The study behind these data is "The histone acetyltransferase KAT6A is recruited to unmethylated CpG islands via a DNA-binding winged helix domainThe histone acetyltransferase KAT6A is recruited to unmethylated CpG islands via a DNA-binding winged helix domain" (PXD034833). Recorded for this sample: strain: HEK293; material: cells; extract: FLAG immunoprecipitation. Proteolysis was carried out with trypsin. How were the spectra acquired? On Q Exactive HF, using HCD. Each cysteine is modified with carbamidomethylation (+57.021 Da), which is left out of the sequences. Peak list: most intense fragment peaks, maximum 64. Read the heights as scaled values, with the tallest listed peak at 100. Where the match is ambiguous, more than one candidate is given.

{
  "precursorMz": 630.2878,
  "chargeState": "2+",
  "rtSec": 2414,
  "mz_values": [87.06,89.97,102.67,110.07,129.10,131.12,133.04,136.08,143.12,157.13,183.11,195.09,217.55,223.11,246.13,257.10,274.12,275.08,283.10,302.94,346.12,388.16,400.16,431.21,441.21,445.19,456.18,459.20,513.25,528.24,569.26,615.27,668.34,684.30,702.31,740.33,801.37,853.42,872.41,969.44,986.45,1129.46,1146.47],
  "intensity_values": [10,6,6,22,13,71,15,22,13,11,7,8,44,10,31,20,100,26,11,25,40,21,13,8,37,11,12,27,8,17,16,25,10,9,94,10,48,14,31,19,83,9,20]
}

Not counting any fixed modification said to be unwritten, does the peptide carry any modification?
No modification to report.

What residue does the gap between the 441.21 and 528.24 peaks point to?
The residue mass of serine (S) is 87.03, which matches the gap of 87.03.

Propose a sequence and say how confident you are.
ICNAVSSSHGLD, almost certain

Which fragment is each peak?
441.21 is y4; 528.24 is y5 +S; 615.27 is y6 +S; 702.31 is y7 +S; 801.37 is y8 +V; 872.41 is y9 +A; 986.45 is y10 +N; 274.12 is b2 +IC; 388.16 is b3 +N; 459.20 is b4 +A; 684.30 is y7-H2O; 1129.46 is y11-NH3; 246.13 is a2; 431.21 is a4; 275.08 is int CN; 346.12 is int CNA; 445.19 is int CNAV; 87.06 is immonium N; 110.07 is immonium H; 133.04 is immonium C(cam)

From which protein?
Histone acetyltransferase KAT6A (KAT6A, Q92794), residues 32 to 43.